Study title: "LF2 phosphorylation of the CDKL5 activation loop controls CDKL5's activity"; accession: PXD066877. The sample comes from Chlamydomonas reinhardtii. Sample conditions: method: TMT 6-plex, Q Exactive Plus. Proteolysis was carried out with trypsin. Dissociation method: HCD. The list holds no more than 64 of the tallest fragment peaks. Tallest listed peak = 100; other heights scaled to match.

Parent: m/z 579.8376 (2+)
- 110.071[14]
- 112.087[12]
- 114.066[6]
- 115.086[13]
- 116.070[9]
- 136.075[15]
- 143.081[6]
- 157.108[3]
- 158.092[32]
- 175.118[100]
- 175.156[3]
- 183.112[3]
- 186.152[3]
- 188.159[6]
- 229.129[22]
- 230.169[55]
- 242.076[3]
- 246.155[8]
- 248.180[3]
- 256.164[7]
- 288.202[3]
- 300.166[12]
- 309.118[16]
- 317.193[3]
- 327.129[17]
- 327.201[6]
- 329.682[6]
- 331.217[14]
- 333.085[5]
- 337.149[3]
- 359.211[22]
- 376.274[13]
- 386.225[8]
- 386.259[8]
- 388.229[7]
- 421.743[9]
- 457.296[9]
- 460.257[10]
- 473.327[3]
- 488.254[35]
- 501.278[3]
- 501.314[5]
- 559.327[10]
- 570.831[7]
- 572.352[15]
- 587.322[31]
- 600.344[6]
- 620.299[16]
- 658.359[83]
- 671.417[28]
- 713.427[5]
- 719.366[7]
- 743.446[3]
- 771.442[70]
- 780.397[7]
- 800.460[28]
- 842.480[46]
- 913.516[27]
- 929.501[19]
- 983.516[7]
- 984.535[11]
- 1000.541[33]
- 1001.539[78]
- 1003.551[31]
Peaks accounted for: 175.12 [y1], 246.16 [y2], 317.19 [y3], 388.23 [y4], 501.31 [y5], 572.35 [y6], 671.42 [y7], 800.46 [y8], 359.21 [b1], 488.25 [b2], 587.32 [b3], 658.36 [b4], 771.44 [b5], 842.48 [b6], 913.52 [b7], 157.11 [y1-H2O], 158.09 [y1-NH3], 229.13 [y2-NH3], 300.17 [y3-NH3], 331.22 [a1], 460.26 [a2], 559.33 [a3], 743.45 [a5], 570.83 [p-H2O 2+], 115.09 [AA-CO internal], 143.08 [AA internal], 256.16 [ALA internal], 327.20 [ALAA internal], 112.09 [imm R-NH3], 230.17 [tag ion]
Best match: [TMT6plex]-EEVALAAAR
Assignment confidence: very high
Alternatives: none
Formula: C47[13C]4H88N13[15N]O16 | Calculated monoisotopic mass: 1157.6607 Da | Error: -0.1 ppm | Bond coverage: 8 of 8 | Protein match: Cilia- and flagella-associated protein 99 (CFAP99, A8IUG5) | Stretches of unproven order: none